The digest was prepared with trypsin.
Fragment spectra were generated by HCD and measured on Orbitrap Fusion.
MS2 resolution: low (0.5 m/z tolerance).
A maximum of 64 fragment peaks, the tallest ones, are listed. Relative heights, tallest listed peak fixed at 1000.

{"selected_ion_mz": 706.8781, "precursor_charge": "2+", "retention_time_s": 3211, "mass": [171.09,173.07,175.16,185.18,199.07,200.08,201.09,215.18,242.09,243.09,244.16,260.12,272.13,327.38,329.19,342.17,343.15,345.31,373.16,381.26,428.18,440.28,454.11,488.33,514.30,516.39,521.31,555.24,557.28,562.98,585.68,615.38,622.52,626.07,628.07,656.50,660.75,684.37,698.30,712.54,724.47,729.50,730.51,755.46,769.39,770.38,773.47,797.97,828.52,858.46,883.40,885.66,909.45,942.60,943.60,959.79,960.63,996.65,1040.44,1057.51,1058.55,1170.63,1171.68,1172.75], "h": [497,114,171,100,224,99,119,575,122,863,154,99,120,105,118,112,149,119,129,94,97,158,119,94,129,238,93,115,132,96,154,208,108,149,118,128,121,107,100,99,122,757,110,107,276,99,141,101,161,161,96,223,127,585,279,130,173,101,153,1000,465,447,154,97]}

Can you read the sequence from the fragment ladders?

Precursor m/z = 706.8781, charge = 2+, neutral mass = 1411.742 Da.

y series, read from the C-terminus, beginning at water plus a proton (19.018):
y1 175.16: +156.14 = R
y ion 516.39: +341.23 = a gap of unknown composition
y ion 615.38: +98.99 = V
y ion 729.50: +114.12 = N
y ion 828.52: +99.02 = V
y ion 885.66: +57.14 = G
y ion 942.60: +56.94 = G
y ion 1057.51: +114.91 = D
y ion 1170.63: +113.12 = L/I
From: last y ion; to: whole peptide (MH+); difference: 242.12 = a gap, perhaps E + L/I, or K/Q + N

With a proton (1.007) as the starting point, the b ladder from the N-terminus reads:
b2 243.09: +242.08 = a gap, perhaps E + L/I, or K/Q + N
b ion 684.37: +441.28 = a gap of unknown composition

Putting the steps together: <gap 242.08>LDGGVNV<gap 341.23>R. This is not a full sequence. L is written for L/I.

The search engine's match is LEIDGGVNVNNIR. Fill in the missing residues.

The gap of 242.08 is LE, calculated 242.127.
The gap of 341.23 is NNI, calculated 341.170.
The whole peptide comes to 1411.742 Da, against 1411.742 measured.

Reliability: high
Fragment annotation: y_1 = 175.16; y_4 = 516.39; y_5 = 615.38; y_6 = 729.50; y_7 = 828.52; y_8 = 885.66; y_9 = 942.60; y_10 = 1057.51; y_11 = 1170.63; b_2 = 243.09; b_7 = 684.37; a_2 = 215.18; y_6 isotope = 730.51; y_9 isotope = 943.60; y_10 isotope = 1058.55; y_11 isotope = 1171.68